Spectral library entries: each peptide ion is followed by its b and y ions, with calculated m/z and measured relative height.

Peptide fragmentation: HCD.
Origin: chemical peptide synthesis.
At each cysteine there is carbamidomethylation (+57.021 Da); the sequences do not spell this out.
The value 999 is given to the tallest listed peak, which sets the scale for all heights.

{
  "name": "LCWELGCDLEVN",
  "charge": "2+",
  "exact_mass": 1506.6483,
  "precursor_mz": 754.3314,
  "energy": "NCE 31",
  "Mz": [133.061,232.129,274.122,460.201,589.244,702.328,759.349,919.380,1034.407,1147.491,1276.534],
  "relInt": [999,524,383,120,413,168,55,71,275,51,76],
  "ion": ["y1","y2","b2","b3","b4","b5","b6","b7","b8","b9","b10"]
}

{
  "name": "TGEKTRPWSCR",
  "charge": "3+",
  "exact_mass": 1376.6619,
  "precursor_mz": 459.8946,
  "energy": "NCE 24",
  "Mz": [159.076,175.119,288.119,335.150,337.185,353.160,416.214,422.182,431.211,478.751,481.735,517.262,522.267,545.782,602.282,608.261,610.304,638.814,673.363,705.314],
  "relInt": [257,44,89,8,170,77,19,68,77,20,695,12,13,999,71,25,769,617,18,140],
  "ion": ["b2","y1","b3","y2","b6(2+)","y5(2+)","b4","y3","y6(2+)","b8(2+)","y7(2+)","b5","b9(2+)","y8(2+)","b10(2+)","y4","y9(2+)","y10(2+)","b6","y5"]
}

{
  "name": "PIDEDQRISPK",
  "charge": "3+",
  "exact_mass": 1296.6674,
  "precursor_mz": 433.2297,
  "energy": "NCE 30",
  "Mz": [147.113,211.144,244.166,326.171,331.198,364.724,427.704,484.246,486.759,527.762,544.273,570.241,600.815],
  "relInt": [451,270,533,117,170,759,134,93,297,136,999,144,573],
  "ion": ["y1","b2","y2","b3","y3","y6(2+)","b7(2+)","b8(2+)","y8(2+)","b9(2+)","y9(2+)","b5","y10(2+)"]
}

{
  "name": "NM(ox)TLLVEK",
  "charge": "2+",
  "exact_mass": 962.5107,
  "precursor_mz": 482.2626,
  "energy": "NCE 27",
  "Mz": [147.113,262.086,276.155,301.200,363.133,375.224,425.241,476.217,488.308,589.301,601.392,688.370,702.440,817.412,849.475],
  "relInt": [241,539,388,11,75,407,121,51,392,51,418,21,999,13,73],
  "ion": ["y1","b2","y2","y5(2+)","b3","y3","y7(2+)","b4","y4","b5","y5","b6","y6","b7","y7"]
}

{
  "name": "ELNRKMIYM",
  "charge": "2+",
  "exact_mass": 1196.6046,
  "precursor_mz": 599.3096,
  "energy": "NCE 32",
  "Mz": [150.058,243.134,313.122,386.710,443.252,478.246,513.278,524.784,534.788,641.373,772.413,885.497,955.485,1048.561],
  "relInt": [270,60,999,211,191,30,122,173,91,260,509,769,159,75],
  "ion": ["y1","b2","y2","b6(2+)","b7(2+)","y7(2+)","b4","b8(2+)","y8(2+)","b5","b6","b7","y7","b8"]
}

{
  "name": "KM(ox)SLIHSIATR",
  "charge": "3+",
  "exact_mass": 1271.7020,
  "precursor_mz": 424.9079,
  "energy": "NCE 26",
  "Mz": [175.119,276.138,276.167,342.693,347.204,363.702,399.235,407.218,455.777,460.288,463.760,476.254,499.293,547.320,572.811,589.338,684.379,726.397,797.463],
  "relInt": [87,17,21,313,259,272,55,171,16,305,18,63,187,999,471,359,186,23,56],
  "ion": ["y1","b2","y2","y6(2+)","y3","b6(2+)","y7(2+)","b7(2+)","y8(2+)","y4","b8(2+)","b4","y9(2+)","y5","y10(2+)","b5","y6","b6","y7"]
}

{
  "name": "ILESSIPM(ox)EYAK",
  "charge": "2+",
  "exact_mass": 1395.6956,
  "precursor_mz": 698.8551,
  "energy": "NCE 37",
  "Mz": [147.113,218.150,227.175,356.218,377.676,381.213,443.250,510.256,530.282,657.291,754.344,867.428,954.460,1041.492,1170.535,1283.619],
  "relInt": [73,86,665,99,84,191,14,200,18,59,999,55,50,104,73,12],
  "ion": ["y1","y2","b2","b3","y6(2+)","y3","b4","y4","b5","y5","y6","y7","y8","y9","y10","y11"]
}

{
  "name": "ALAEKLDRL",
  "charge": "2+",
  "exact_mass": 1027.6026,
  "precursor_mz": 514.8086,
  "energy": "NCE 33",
  "Mz": [132.102,185.128,256.166,288.203,322.708,385.208,387.229,403.230,422.748,449.261,479.290,516.314,626.387,644.409,741.414,773.452,844.489,957.573],
  "relInt": [15,717,241,209,170,58,105,231,823,68,389,604,31,615,28,461,999,30],
  "ion": ["y1","b2","b3","y2","y5(2+)","b4","y6(2+)","y3","y7(2+)","b8(2+)","y8(2+)","y4","b6","y5","b7","y6","y7","y8"]
}

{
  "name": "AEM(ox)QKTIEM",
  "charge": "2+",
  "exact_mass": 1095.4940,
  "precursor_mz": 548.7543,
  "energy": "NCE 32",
  "Mz": [150.058,201.087,279.101,348.122,476.181,604.276,621.328,705.324,749.386,818.408,896.422,947.450],
  "relInt": [999,404,193,143,180,247,215,517,196,255,189,182],
  "ion": ["y1","b2","y2","b3","b4","b5","y5","b6","y6","b7","y7","b8"]
}

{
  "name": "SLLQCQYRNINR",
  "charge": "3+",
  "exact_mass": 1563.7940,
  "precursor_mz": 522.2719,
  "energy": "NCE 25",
  "Mz": [175.119,201.123,289.162,314.207,336.699,402.246,418.230,442.266,482.260,525.263,562.275,582.285,602.297,626.304,682.846,730.355,739.388,893.419],
  "relInt": [7,190,3,28,8,1,14,5,24,1,235,1,2,488,999,1,12,1],
  "ion": ["y1","b2","y2","b3","y5(2+)","y3","y6(2+)","b4","y7(2+)","b8(2+)","y8(2+)","b9(2+)","b5","y9(2+)","y10(2+)","b6","y11(2+)","b7"]
}

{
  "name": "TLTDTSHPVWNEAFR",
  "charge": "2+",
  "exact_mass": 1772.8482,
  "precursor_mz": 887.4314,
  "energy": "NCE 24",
  "Mz": [175.119,215.139,316.187,393.224,431.214,522.267,532.261,578.288,619.293,621.804,636.310,672.328,729.842,756.352,780.365,822.389,836.908,853.405,921.458,952.473,1018.510,1138.553,1155.569,1242.601,1252.596,1343.649,1381.638,1452.675,1458.676,1559.724,1599.744],
  "relInt": [57,87,26,50,26,24,36,104,39,27,57,142,54,380,282,118,33,20,44,87,999,32,134,79,20,38,16,21,31,35,32],
  "ion": ["y1","b2","b3","y3","b4","y4","b5","y9(2+)","b6","y10(2+)","y5","y11(2+)","y12(2+)","b7","y13(2+)","y6","y14(2+)","b8","y7","b9","y8","b10","y9","y10","b11","y11","b12","b13","y12","y13","b14"]
}

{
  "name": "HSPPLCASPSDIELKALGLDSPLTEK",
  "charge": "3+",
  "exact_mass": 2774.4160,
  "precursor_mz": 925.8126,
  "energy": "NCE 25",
  "Mz": [147.113,225.098,276.155,322.151,377.203,425.697,532.288,575.253,587.340,631.795,636.364,674.372,692.318,692.906,696.317,752.859,757.427,763.356,789.399,813.969,816.906,850.388,852.425,902.483,908.967,937.477,959.504,963.525,994.019,1007.041,1042.560,1051.533,1072.589,1095.049,1122.575,1143.626,1149.499,1179.117,1200.117,1227.643,1250.641,1262.583,1271.721,1276.170,1315.162,1319.686,1384.805,1391.626,1504.710,1513.847],
  "relInt": [53,999,56,16,107,9,32,49,117,46,118,230,28,130,100,52,22,45,146,142,26,118,300,121,268,48,505,48,37,29,39,95,211,33,43,286,94,15,37,78,16,38,74,655,16,50,27,77,89,19],
  "ion": ["y1","b2","y2","b3","y3","b8(2+)","b5","b11(2+)","y5","b12(2+)","y12(2+)","y6","b6","y13(2+)","b13(2+)","b14(2+)","y14(2+)","b7","y7","y15(2+)","b15(2+)","b8","b16(2+)","y8","b17(2+)","b18(2+)","y9","y18(2+)","b19(2+)","y19(2+)","y20(2+)","b20(2+)","y10","b21(2+)","y21(2+)","y11","b11","y22(2+)","b23(2+)","y23(2+)","b24(2+)","b12","y12","y24(2+)","b25(2+)","y25(2+)","y13","b13","b14","y14"]
}